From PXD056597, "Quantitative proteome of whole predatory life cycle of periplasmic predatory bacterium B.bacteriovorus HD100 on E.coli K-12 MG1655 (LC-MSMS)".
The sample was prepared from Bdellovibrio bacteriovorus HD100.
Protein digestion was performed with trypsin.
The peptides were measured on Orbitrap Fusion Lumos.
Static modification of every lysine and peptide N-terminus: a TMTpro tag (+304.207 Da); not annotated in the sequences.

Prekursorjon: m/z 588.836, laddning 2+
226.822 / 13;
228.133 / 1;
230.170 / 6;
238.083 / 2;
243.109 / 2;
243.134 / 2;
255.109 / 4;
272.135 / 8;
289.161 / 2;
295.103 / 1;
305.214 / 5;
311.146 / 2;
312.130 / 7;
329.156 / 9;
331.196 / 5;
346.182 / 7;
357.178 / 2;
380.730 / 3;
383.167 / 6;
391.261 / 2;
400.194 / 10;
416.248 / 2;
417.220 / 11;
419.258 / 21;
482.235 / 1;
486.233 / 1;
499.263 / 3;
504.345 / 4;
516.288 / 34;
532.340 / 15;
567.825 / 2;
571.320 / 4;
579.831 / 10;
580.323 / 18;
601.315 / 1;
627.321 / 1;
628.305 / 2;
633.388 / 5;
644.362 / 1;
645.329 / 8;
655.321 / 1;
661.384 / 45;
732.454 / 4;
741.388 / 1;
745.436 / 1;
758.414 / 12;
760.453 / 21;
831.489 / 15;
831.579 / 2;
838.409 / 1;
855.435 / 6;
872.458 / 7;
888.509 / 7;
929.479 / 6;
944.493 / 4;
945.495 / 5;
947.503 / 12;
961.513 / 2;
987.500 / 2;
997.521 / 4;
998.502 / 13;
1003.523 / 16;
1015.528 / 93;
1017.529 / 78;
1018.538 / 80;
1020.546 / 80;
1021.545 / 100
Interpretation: NIEVAGNR [almost certain, 99%]
Modified residues: only the fixed ones; Chemical formula: C43[13C]7H86N14[15N]2O16; Share of listed intensity explained: 33%; Backbone bonds with an ion: 6 of 7; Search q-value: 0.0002; Observed mass: 1175.657 Da
Marked peaks: VAG internal = 228.133 | AGN internal = 243.109 | y_2-17 = 272.135 | y_2 = 289.161 | tag ion = 305.214 | y_3-17 = 329.156 | y_3 = 346.182 | EVAG internal = 357.178 | a_1 = 391.261 | y_4-17 = 400.194 | y_4 = 417.220 | b_1 = 419.258 | y_5-17 = 499.263 | a_2 = 504.345 | y_5 = 516.288 | b_2 = 532.340 | parent-18^2+ = 579.831 | parent-17^2+ = 580.323 | y_6-18 = 627.321 | y_6-17 = 628.305 | a_3 = 633.388 | b_3-17 = 644.362 | y_6 = 645.329 | b_3 = 661.384 | a_4 = 732.454 | y_7-17 = 741.388 | y_7 = 758.414 | b_4 = 760.453 | b_5 = 831.489 | b_6 = 888.509